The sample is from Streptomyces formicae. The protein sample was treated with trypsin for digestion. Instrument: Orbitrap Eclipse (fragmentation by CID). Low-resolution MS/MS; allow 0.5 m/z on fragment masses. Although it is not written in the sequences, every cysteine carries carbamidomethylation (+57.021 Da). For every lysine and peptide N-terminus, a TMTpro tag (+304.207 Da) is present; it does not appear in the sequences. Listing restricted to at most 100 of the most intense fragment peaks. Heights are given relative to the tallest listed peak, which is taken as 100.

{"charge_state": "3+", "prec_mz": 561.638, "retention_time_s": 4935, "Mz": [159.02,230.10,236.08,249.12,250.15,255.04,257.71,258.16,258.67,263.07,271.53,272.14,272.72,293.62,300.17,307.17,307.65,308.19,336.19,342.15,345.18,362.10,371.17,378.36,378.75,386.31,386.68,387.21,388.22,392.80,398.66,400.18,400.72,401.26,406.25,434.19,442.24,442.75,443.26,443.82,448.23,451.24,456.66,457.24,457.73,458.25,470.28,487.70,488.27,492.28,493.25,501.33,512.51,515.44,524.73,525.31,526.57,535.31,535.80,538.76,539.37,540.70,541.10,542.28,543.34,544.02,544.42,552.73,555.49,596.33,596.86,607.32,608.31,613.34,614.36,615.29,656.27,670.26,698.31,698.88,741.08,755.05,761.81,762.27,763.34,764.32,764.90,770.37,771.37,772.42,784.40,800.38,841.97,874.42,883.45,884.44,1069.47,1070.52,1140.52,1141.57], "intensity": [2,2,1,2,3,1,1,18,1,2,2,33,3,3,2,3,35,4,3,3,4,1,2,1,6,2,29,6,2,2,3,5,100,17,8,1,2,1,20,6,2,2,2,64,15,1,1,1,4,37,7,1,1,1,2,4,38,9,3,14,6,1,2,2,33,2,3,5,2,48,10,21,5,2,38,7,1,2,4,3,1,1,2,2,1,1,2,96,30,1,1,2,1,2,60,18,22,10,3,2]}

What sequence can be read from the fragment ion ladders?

The neutral mass calculated from the precursor m/z 561.638 and charge 3+ is 1681.892 Da.

y series, read from the C-terminus, starting from water plus a proton (19.018):
y ion 345.18: +326.16 = perhaps Y + Y
y ion 492.28: +147.10 = F
y ion 607.32: +115.04 = D
y ion 770.37: +163.05 = Y
y ion 883.45: +113.08 = L/I
y ion 1069.47: +186.02 = W
y ion 1140.52: +71.05 = A
MH+ - last y ion: 542.38 = a gap that may be H + T, after taking off the terminal +304.21 (this step gives no order)

b ladder as read from the N-terminus, with a proton (1.007) as the base:
b1 406.25: +405.24 = T with the terminal +304.21
b2 543.34: +137.09 = H
b3 614.36: +71.02 = A
b4 800.38: +186.02 = W

These steps get as far as THAWLYDF{326.16}, leaving the gaps open. Each L may be isoleucine.

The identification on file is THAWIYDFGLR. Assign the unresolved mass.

- GLR: calculated 326.207, observed 326.16
The peptide's calculated mass is 1681.890 Da.

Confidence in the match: 0.99
Interpreted peaks:
400.72,b4++
770.37,y6
457.24,b5++
883.45,y7
596.33,b7++ or b3-H2O
614.36,b3
492.28,y4
307.65,b3++
272.14,b2++
543.34,b2
771.37,y6 iso1
1069.47,y8
607.32,y5
884.44,y7 iso1
538.76,b6++
1070.52,y8 iso1
535.31,y8++
406.25,b1
615.29,b3 iso1
493.25,y4 iso1
608.31,y5 iso1
525.31,b2-H2O
698.31,b9++
345.18,y3
1140.52,y9
1141.57,y9 iso1
159.02,immonium W
448.23,b5-H2O++
800.38,b4